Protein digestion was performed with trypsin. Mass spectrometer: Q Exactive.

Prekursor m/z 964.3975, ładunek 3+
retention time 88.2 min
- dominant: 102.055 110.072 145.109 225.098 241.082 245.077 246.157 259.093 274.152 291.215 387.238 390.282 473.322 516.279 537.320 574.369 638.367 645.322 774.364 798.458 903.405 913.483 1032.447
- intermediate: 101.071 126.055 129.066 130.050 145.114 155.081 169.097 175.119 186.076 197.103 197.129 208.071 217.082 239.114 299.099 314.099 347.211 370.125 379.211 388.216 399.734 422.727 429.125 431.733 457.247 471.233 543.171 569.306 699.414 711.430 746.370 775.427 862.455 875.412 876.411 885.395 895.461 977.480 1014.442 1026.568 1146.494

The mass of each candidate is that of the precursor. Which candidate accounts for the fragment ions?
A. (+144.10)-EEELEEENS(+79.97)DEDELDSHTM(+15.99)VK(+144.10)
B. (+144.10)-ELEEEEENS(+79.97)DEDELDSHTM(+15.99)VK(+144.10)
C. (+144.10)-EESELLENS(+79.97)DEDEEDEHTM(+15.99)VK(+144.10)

(+144.10)-ELEEEEENS(+79.97)DEDELDSHTM(+15.99)VK(+144.10), labeled B. Per candidate, the matched b and y ions number 15 for A, 17 for B and 7 for C.

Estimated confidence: 0.98
Assignments: 102.055 Imm-E | 110.072 Imm-H | 145.109 tag ion | 197.103 int. SH-CO | 217.082 int. DE-CO | 225.098 int. SH | 239.114 int. HT | 241.082 int. EE-H2O | 245.077 int. DE | 246.157 a1 | 259.093 int. EE | 274.152 b1 | 291.215 y1 | 379.211 y5-H2O^2+ | 387.238 b2 | 388.216 y5^2+ | 390.282 y2 | 399.734 y6-CH4SO^2+ | 422.727 y6-H2O^2+ | 431.733 y6^2+ | 473.322 y3-CH4SO | 516.279 b3 | 537.320 y3 | 574.369 y4-CH4SO | 638.367 y4 | 645.322 b4 | 711.430 y5-CH4SO | 746.370 a5 | 774.364 b5 | 775.427 y5 | 798.458 y6-CH4SO | 862.455 y6 | 875.412 a6 | 885.395 b6-H2O | 903.405 b6 | 913.483 y7-CH4SO | 977.480 y7 | 1014.442 b7-H2O | 1026.568 y8-CH4SO | 1032.447 b7 | 1146.494 b8